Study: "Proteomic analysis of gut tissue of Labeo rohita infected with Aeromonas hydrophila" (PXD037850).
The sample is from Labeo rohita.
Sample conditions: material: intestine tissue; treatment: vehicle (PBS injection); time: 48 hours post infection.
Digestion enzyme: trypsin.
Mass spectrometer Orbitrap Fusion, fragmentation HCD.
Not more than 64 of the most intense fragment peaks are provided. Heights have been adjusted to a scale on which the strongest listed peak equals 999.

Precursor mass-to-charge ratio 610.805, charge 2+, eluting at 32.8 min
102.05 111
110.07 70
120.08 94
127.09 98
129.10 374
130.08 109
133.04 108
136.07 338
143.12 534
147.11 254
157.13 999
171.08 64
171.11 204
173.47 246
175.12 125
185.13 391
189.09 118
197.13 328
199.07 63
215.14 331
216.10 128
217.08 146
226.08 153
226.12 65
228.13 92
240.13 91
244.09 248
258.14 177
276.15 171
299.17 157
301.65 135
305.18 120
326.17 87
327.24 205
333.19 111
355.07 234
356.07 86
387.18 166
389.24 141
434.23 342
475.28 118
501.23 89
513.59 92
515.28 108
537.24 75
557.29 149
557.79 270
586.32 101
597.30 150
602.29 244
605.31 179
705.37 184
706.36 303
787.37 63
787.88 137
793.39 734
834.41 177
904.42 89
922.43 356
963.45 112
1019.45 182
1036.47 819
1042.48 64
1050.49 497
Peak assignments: 147.11 -> y1 +K, 276.15 -> y2 +E, 389.24 -> y3 +I, 605.31 -> y5 +SE, 706.36 -> y6 +T, 793.39 -> y7 +S, 922.43 -> y8 +E, 1036.47 -> y9 +N, 185.13 -> b2 +AL, 299.17 -> b3 +N, 129.10 -> y1-H2O, 130.08 -> y1-NH3, 258.14 -> y2-H2O, 904.42 -> y8-H2O, 1019.45 -> y9-NH3, 157.13 -> a2, 602.29 -> precursor-NH3^2, 102.05 -> imm(E)
Possible peptides:
1. ALNESTSEIEK (99%)
Mods: none
Intensity explained: 44%
Bonds covered: 8 of 10
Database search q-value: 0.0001
Organism: Labeo rohita
Observed mass: 1219.595 Da
Residues the ladder does not order: A1-L2, S7-E8